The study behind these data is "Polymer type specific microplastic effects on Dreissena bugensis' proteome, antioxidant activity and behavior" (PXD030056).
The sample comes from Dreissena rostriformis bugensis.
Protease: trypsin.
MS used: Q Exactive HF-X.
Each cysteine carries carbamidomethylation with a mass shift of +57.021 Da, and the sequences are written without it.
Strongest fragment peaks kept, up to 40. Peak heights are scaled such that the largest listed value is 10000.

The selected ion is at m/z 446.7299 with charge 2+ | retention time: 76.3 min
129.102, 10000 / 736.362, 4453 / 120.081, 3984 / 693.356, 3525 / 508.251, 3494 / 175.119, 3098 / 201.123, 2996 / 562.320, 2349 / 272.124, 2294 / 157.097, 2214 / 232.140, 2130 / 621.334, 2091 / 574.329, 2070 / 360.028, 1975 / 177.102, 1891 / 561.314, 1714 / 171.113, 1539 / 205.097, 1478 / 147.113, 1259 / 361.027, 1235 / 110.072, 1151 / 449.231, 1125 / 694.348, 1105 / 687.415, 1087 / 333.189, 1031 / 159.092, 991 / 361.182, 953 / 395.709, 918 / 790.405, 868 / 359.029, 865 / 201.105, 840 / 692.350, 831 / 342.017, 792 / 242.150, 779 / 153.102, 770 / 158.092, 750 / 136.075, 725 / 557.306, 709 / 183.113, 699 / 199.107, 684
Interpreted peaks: 175.119 y1, 232.140 y2, 361.182 y3, 508.251 y4, 621.334 y5, 736.362 y6, 157.097 b2, 272.124 b3, 158.092 y1-17, 129.102 a2, 120.081 imm F
Likeliest peptide: GVDLFEGR, high
Monoisotopic mass: 891.4450 Da; Error: +0.2 ppm; Share of listed intensity explained: 48%; Bonds covered: 6 of 7; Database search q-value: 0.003; Protein: Glutathione S-transferase (DPMN_004069, A0A9D4RVK1); Position in protein: 175-182; Measured neutral mass: 891.445 Da; Termini: one end was not made by the enzyme; Residues whose order the peaks leave open: G1-V2